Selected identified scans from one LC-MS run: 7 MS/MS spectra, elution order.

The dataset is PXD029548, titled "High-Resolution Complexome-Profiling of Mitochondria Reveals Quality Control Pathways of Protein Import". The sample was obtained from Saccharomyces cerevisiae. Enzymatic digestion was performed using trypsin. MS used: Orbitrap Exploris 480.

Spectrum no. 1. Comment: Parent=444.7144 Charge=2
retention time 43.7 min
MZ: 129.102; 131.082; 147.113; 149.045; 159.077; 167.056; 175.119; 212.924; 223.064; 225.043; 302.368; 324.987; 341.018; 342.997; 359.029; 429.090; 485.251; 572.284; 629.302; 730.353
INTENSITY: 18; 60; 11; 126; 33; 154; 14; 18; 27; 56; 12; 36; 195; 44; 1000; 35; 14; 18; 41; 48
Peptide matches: {"SATGSYFR": 0.90}
Modifications: none; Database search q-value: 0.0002; Precursor neutral mass: 887.414 Da
Marked peaks:
| m/z | ion |
|---|---|
| 131.08 | a2 |
| 730.35 | y6 |
| 629.30 | y5 |
| 159.08 | b2 |
| 572.28 | y4 |
| 175.12 | y1 |
| 485.25 | y3 |

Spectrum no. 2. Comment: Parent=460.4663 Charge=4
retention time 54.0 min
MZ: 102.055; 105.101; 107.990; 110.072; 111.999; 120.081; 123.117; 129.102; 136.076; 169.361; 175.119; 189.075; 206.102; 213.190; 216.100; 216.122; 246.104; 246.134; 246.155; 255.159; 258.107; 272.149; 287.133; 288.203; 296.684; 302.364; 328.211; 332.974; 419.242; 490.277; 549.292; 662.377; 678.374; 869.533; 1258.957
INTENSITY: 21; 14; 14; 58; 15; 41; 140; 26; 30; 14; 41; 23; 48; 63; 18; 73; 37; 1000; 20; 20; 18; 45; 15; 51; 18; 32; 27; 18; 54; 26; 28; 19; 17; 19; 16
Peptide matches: {"NEVFHMHHSETAMLR": 0.90}
Modifications: none; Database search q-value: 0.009; Precursor neutral mass: 1837.836 Da
Marked peaks:
| m/z | ion |
|---|---|
| 110.07 | imm H |
| 419.24 | y3 |
| 288.20 | y2 |
| 175.12 | y1 |
| 120.08 | imm F |
| 490.28 | y4 |
| 102.06 | imm E |
| 216.10 | a2 |

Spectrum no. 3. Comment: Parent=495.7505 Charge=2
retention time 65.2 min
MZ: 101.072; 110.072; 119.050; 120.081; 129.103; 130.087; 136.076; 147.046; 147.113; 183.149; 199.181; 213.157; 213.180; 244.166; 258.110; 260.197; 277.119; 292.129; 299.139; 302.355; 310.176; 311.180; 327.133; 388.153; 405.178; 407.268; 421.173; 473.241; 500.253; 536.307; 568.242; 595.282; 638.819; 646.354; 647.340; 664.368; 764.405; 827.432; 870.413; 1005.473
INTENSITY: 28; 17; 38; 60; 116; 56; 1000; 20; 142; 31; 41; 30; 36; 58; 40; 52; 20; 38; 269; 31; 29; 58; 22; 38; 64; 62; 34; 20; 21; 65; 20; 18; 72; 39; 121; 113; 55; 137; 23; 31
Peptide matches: {"YYQEFLK": 0.99}
Modifications: none; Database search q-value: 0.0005; Precursor neutral mass: 989.486 Da
Marked peaks:
| m/z | ion |
|---|---|
| 136.08 | imm Y |
| 299.14 | a2 |
| 147.11 | y1 |
| 827.43 | y6 |
| 647.34 | y5-NH3 |
| 129.10 | y1-H2O |
| 664.37 | y5 |
| 536.31 | y4 |
| 405.18 | internal-QEF |
| 407.27 | y3 |
| 120.08 | imm F |
| 130.09 | y1-NH3 |
| 260.20 | y2 |
| 258.11 | internal-QE |
| 646.35 | y5-H2O |
| 292.13 | internal-YQ |
| 421.17 | internal-YQE |
| 101.07 | imm Q |
| 327.13 | b2 |
| 568.24 | internal-YQEF |
| 277.12 | internal-EF |

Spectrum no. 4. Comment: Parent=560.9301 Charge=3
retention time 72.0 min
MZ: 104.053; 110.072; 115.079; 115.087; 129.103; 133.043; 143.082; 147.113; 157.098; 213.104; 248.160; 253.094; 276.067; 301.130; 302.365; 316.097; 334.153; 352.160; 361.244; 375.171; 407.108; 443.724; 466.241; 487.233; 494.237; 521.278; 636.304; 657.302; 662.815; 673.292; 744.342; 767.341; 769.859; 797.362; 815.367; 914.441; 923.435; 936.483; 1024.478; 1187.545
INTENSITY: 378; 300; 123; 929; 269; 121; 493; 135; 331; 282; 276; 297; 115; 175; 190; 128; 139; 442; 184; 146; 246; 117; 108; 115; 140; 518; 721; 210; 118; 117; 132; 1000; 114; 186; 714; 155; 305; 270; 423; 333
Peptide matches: {"AAVDHYTGVMDC[Carbamidomethyl]LTK": 0.99}
Modifications: carbamidomethylation on C12; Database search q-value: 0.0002; Precursor neutral mass: 1679.768 Da
Marked peaks:
| m/z | ion |
|---|---|
| 767.34 | y6 |
| 115.09 | a2 |
| 636.30 | y5 |
| 815.37 | b8 |
| 521.28 | y4 |
| 143.08 | b2 |
| 352.16 | internal-VDH |
| 1024.48 | y9 |
| 104.05 | imm M |
| 1187.55 | y10 |
| 157.10 | internal-GV |
| 923.44 | y8 |
| 110.07 | imm H |
| 253.09 | internal-DH |
| 248.16 | y2 |
| 129.10 | y1-H2O |
| 407.11 | internal-MDC[Carbamidomethyl] |
| 657.30 | b6 |
| 797.36 | b8-H2O |
| 361.24 | y3 |
| 301.13 | internal-HY |
| 914.44 | b9 |
| 375.17 | y6-H2O++ |
| 494.24 | b5 |
| 147.11 | y1 |
| 133.04 | imm C(cam) |
| 662.82 | y11++ |
| 276.07 | internal-DC[Carbamidomethyl] |
| 769.86 | y13++ |
| 466.24 | a5 |

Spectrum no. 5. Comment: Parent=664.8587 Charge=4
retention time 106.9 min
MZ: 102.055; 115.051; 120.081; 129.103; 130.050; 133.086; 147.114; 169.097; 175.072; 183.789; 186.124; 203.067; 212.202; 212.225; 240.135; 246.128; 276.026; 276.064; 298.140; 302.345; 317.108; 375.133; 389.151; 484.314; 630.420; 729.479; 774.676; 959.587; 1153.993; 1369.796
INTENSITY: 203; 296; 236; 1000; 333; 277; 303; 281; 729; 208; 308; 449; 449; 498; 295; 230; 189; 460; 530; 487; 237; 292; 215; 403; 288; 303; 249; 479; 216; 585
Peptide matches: {"DSNVDC[Carbamidomethyl]IIEKLPAEITEVELLKK": 0.90}
Modifications: carbamidomethylation on C6; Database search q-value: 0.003; Precursor neutral mass: 2655.406 Da
Marked peaks:
| m/z | ion |
|---|---|
| 129.10 | y1-H2O |
| 175.07 | a2 |
| 1369.80 | y12 |
| 298.14 | internal-PAE |
| 959.59 | y8 |
| 203.07 | b2 |
| 484.31 | internal-IIEK |
| 147.11 | y1 |
| 729.48 | y6 |
| 375.13 | internal-VDC[Carbamidomethyl] |
| 630.42 | y5 |
| 317.11 | b3 |
| 389.15 | internal-DC[Carbamidomethyl]I |
| 102.06 | imm E |

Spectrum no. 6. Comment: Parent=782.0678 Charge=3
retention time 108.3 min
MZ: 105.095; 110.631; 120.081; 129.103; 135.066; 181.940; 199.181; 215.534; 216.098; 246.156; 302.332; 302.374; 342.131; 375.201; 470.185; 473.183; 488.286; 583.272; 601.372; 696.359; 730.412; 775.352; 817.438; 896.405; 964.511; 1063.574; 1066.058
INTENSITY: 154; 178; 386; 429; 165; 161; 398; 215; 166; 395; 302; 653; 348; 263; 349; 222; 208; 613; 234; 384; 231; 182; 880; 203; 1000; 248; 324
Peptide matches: {"LLPEDQLPC[Carbamidomethyl]TNVFSEILEAR": 0.90}
Modifications: carbamidomethylation on C9; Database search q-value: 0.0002; Precursor neutral mass: 2343.182 Da
Marked peaks:
| m/z | ion |
|---|---|
| 964.51 | y8 |
| 817.44 | y7 |
| 583.27 | internal-PEDQL |
| 199.18 | a2 |
| 246.16 | y2 |
| 120.08 | imm F |
| 696.36 | b6 |
| 342.13 | internal-PED |
| 375.20 | y3 |
| 1063.57 | y9 |
| 601.37 | y5 |
| 730.41 | y6 |
| 473.18 | internal-PC[Carbamidomethyl]TN |
| 488.29 | y4 |
| 216.10 | internal-TN |

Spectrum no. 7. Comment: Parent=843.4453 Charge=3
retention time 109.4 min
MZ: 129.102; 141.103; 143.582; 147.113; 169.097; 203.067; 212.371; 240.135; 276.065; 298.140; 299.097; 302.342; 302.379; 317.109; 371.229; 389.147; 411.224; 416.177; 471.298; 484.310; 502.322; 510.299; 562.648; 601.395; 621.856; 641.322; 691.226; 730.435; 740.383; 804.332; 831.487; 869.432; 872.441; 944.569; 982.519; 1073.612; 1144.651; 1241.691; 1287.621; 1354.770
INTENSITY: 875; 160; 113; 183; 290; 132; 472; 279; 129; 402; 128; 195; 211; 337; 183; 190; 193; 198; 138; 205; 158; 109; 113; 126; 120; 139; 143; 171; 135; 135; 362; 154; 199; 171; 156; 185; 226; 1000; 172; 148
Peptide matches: {"DSNVDC[Carbamidomethyl]IIEKLPAEITEVELLK": 0.99}
Modifications: carbamidomethylation on C6; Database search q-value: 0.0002; Precursor neutral mass: 2527.314 Da
Marked peaks:
| m/z | ion |
|---|---|
| 1241.69 | y11 |
| 129.10 | y1-H2O |
| 298.14 | internal-PAE |
| 831.49 | y7 |
| 317.11 | b3 |
| 169.10 | internal-PA |
| 1144.65 | y10 |
| 484.31 | y4-H2O |
| 416.18 | b4 |
| 411.22 | internal-LPAE |
| 389.15 | internal-DC[Carbamidomethyl]I |
| 1073.61 | y9 |
| 147.11 | y1 |
| 371.23 | internal-IEK |
| 1287.62 | b11 |
| 730.44 | y6 |
| 944.57 | y8 |
| 141.10 | internal-PA-CO |
| 502.32 | y4 |
| 1354.77 | y12 |
| 691.23 | b6 |
| 804.33 | b7 |
| 203.07 | b2 |
| 276.07 | internal-DC[Carbamidomethyl] |
| 299.10 | b3-H2O |
| 601.40 | y5 |